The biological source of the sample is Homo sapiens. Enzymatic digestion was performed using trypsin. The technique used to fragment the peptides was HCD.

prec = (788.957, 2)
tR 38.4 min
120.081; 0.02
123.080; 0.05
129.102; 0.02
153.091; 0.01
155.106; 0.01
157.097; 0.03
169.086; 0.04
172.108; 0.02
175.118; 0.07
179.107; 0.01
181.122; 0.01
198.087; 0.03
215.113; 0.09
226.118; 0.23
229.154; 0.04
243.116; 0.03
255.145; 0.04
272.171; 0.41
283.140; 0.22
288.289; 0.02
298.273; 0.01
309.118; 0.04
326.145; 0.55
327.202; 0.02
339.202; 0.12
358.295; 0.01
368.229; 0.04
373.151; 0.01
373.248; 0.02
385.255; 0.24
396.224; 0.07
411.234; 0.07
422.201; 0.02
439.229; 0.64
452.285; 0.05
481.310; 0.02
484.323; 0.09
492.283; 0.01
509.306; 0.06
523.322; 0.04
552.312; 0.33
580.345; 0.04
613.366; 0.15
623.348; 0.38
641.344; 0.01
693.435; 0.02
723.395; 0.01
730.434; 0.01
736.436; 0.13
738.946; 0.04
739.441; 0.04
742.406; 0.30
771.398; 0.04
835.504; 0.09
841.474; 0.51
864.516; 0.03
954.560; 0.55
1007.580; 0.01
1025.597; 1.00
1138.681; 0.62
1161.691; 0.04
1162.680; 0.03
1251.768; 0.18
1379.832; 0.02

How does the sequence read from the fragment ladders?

The precursor ion (m/z 788.957, charge 2+) has a neutral mass of 1575.899 Da.

The y ladder begins at 19.018 (water plus a proton) and is read from the C-terminus:
y1 175.118: +156.100 = R
y2 272.171: +97.053 = P
y3 385.255: +113.084 = L/I
y4 484.323: +99.068 = V
y5 613.366: +129.043 = E
y6 742.406: +129.040 = E
y7 841.474: +99.068 = V
y8 954.560: +113.086 = L/I
y9 1025.597: +71.037 = A
y10 1138.681: +113.084 = L/I
y11 1251.768: +113.087 = L/I
y12 1379.832: +128.064 = Q
From the last y ion to the intact peptide (MH+): 197.07 = residues not identified by this step

Starting from a proton (1.007), the b series reads from the N-terminus:
b? 198.087: +197.080 = residues not identified by this step
b? 326.145: +128.058 = Q
b? 439.229: +113.084 = L/I
b? 552.312: +113.083 = L/I
b? 623.348: +71.036 = A
b? 736.436: +113.088 = L/I
b? 835.504: +99.068 = V

From these steps alone: <gap 197.080>QLLALVEEVLPR. L is written for L/I.

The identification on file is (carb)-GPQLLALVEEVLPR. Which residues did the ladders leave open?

197.080 Da is (carb)-GP, whose residues add up to 197.080.
Whole peptide: calculated 1575.898 Da, measured 1575.899.

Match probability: 99%
Fragment annotation: 175.118 (y1), 198.087 (b2), 226.118 (PQ internal), 255.145 (y2-NH3), 272.171 (y2), 309.118 (b3-NH3), 326.145 (b3), 339.202 (PQL internal), 368.229 (y3-NH3), 385.255 (y3), 411.234 (a4), 422.201 (b4-NH3), 439.229 (b4), 452.285 (PQLL internal), 484.323 (y4), 523.322 (PQLLA internal), 552.312 (b5), 613.366 (y5), 623.348 (b6), 730.434 (y13-NH3(2+)), 736.436 (b7), 738.946 (y13(2+)), 739.441 (y13(2+) isotope), 742.406 (y6), 835.504 (b8), 841.474 (y7), 954.560 (y8), 1007.580 (y9-H2O), 1025.597 (y9), 1138.681 (y10), 1251.768 (y11), 1379.832 (y12)